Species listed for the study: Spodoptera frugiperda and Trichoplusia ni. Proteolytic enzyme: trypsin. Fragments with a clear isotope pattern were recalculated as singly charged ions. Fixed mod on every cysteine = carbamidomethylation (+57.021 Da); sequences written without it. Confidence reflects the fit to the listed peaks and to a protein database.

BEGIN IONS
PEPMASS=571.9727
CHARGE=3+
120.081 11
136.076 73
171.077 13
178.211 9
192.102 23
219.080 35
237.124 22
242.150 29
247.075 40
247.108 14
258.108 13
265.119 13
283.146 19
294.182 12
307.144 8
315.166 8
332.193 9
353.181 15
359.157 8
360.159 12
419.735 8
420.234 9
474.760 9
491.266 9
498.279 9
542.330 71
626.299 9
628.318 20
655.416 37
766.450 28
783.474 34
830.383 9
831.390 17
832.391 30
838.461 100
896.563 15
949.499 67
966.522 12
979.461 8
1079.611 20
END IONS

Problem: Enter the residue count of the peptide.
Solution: It contains 14 residues.

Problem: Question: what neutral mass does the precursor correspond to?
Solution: 1712.896 Da [(m/z − 1.00728) × 3].

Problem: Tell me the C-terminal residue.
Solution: Lysine, symbol K.

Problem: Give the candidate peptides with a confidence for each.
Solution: YTEQLIQPLHALCK (confidence 99%)

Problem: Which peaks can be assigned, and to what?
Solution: 838.461 -> y7 | 136.076 -> immonium Y | 949.499 -> y8-NH3 | 242.150 -> internal-QL | 237.124 -> a2 | 1079.611 -> y9 | 628.318 -> y5 | 247.108 -> b2-H2O | 265.119 -> b2 | 258.108 -> internal-EQ | 966.522 -> y8 | 491.266 -> y4 | 359.157 -> internal-TEQ | 307.144 -> y2 | 419.735 -> y7(2+)